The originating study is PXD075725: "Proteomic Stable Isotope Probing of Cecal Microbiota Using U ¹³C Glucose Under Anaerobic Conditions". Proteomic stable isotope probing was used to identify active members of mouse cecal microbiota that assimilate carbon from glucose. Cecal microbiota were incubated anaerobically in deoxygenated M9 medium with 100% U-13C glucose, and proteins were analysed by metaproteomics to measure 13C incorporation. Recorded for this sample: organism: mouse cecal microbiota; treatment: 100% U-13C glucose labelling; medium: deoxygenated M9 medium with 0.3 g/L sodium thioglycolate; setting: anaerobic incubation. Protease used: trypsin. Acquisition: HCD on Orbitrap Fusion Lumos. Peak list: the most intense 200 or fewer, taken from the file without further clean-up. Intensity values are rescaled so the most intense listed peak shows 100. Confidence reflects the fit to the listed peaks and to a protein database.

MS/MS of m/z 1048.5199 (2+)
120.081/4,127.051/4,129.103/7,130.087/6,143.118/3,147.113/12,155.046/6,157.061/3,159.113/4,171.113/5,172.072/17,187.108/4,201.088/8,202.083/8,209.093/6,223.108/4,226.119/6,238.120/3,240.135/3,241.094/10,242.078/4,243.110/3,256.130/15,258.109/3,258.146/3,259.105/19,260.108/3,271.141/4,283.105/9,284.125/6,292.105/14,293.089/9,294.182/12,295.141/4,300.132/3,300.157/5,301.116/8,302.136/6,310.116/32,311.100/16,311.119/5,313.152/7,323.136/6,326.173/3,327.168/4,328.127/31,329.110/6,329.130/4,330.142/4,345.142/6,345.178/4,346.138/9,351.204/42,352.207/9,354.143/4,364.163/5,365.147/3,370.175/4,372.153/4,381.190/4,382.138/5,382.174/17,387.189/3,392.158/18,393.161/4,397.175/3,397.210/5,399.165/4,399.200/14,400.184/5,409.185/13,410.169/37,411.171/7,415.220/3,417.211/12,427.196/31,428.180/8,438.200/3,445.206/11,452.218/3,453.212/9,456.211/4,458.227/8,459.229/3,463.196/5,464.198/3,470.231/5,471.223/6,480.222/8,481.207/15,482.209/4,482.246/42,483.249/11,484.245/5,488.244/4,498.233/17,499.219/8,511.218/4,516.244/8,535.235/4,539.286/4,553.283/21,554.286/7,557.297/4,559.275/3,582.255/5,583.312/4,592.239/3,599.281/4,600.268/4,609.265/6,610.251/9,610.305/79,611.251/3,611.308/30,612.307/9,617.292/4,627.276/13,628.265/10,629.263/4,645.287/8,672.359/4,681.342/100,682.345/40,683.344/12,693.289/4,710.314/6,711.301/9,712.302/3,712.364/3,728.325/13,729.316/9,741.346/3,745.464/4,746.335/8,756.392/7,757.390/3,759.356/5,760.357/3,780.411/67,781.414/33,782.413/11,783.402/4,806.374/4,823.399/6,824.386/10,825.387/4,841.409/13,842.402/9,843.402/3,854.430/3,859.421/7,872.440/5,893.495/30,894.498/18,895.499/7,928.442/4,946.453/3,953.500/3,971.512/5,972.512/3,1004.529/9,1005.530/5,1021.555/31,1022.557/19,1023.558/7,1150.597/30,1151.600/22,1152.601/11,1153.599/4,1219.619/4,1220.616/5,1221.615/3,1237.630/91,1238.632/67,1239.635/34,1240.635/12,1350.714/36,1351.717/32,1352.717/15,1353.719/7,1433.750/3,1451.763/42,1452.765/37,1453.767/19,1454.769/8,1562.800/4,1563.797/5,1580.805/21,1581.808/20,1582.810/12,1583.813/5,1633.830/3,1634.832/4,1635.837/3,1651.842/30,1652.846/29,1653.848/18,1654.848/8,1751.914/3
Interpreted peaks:
- 120.081: immonium F
- 129.103: y1-18
- 130.087: y1-17
- 143.118: internal-VA-28
- 147.113: y1
- 155.046: b2-17
- 159.113: internal-SV-28
- 171.113: internal-VA
- 172.072: b2
- 187.108: internal-SV
- 201.088: internal-AE
- 202.083: internal-NS
- 240.135: internal-SVA-18
- 241.094: b3-18
- 242.078: b3-17
- 258.109: internal-EQ
- 258.146: internal-SVA
- 259.105: b3
- 260.108: internal-GAM
- 284.125: internal-AET-18
- 294.182: y2
- 300.157: internal-VAE
- 302.136: internal-AET
- 328.127: b4-18
- 329.110: b4-17
- 329.130: b4-18 iso1
- 345.142: internal-SEQ
- 345.178: internal-SSVA
- 346.138: b4
- 351.204: y3
- 352.207: y3 iso1
- 387.189: internal-SVAE
- 415.220: internal-AETL
- 417.211: a5
- 427.196: b5-18
- 428.180: b5-17
- 445.206: b5
- 458.227: internal-LSEQ
- 459.229: internal-LSEQ iso1
- 482.246: y4
- 483.249: y4 iso1
- 498.233: b6-18
- 499.219: b6-17
- 516.244: b6
- 553.283: y5
- 554.286: y5 iso1
- 610.305: y6
- 611.308: y6 iso1
- 612.307: y6 iso2
- 617.292: a7
- 627.276: b7-18
- 628.265: b7-17
- 629.263: b7-17 iso1
- 645.287: b7
- 681.342: y7
- 682.345: y7 iso1
- 683.344: y7 iso2
- 728.325: b8-18
- 746.335: b8
- 780.411: y8
- 781.414: y8 iso1
- 782.413: y8 iso2
- 841.409: b9-18
- 859.421: b9
- 893.495: y9
- 894.498: y9 iso1
- 895.499: y9 iso2
- 928.442: b10-18
- 946.453: b10
- 1004.529: y10-17
- 1005.530: y10-17 iso1
- 1021.555: y10
- 1022.557: y10 iso1
- 1023.558: y10 iso2
- 1150.597: y11
- 1151.600: y11 iso1
- 1152.601: y11 iso2
- 1153.599: y11 iso3
- 1219.619: y12-18
- 1220.616: y12-18 iso1
- 1221.615: y12-18 iso2
- 1237.630: y12
- 1238.632: y12 iso1
- 1239.635: y12 iso2
- 1240.635: y12 iso3
- 1350.714: y13
- 1351.717: y13 iso1
- 1352.717: y13 iso2
- 1353.719: y13 iso3
- 1433.750: y14-18
- 1451.763: y14
- 1452.765: y14 iso1
- 1453.767: y14 iso2
- 1454.769: y14 iso3
- 1562.800: y15-18
- 1563.797: y15-18 iso1
- 1580.805: y15
- 1581.808: y15 iso1
- 1582.810: y15 iso2
- 1583.813: y15 iso3
- 1633.830: y16-18
- 1634.832: y16-18 iso1
- 1635.837: y16-18 iso2
- 1651.842: y16
- 1652.846: y16 iso1
- 1653.848: y16 iso2
- 1654.848: y16 iso3
Potential peptides:
- GNSSVAETLSEQIVAGAMGFK: 99%
Mods: none
Calculated monoisotopic mass: 2095.0256 Da
Intensity explained: 74%
Backbone bonds with an ion: 19 of 20
Observed mass: 2095.025 Da
Order not fixed by the main ion series: G1-N2